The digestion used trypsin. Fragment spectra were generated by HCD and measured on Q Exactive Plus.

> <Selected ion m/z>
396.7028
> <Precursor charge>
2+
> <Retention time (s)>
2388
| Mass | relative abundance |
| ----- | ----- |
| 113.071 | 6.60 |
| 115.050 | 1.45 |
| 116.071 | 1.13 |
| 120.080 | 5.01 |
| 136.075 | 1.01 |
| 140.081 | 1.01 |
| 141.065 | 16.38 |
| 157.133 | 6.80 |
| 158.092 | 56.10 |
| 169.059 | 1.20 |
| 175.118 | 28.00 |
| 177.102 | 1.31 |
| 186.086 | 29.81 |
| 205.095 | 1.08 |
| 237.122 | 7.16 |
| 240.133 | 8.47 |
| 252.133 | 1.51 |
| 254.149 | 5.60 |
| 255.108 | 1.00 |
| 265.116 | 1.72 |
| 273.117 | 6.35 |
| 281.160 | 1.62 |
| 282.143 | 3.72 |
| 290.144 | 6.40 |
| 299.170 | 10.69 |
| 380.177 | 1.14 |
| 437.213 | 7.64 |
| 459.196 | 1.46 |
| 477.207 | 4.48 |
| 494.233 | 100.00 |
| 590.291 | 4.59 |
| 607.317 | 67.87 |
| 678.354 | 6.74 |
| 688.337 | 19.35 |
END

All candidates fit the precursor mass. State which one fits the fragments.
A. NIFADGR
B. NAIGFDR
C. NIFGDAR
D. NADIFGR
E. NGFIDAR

B. Counting the matched b and y ions gives 2 for A, 8 for B, 2 for C, 4 for D and 2 for E.

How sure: 99%
Fragment assignments:
mz,ion
120.08,Imm-F
158.09,a2
169.06,b2-NH3
175.12,y1
177.10,int. GF-CO
186.09,b2
205.10,int. GF
273.12,y2-NH3
281.16,b3-H2O
282.14,b3-NH3
290.14,y2
299.17,b3
437.21,y3
477.21,y4-NH3
494.23,y4
590.29,y5-NH3
607.32,y5
678.35,y6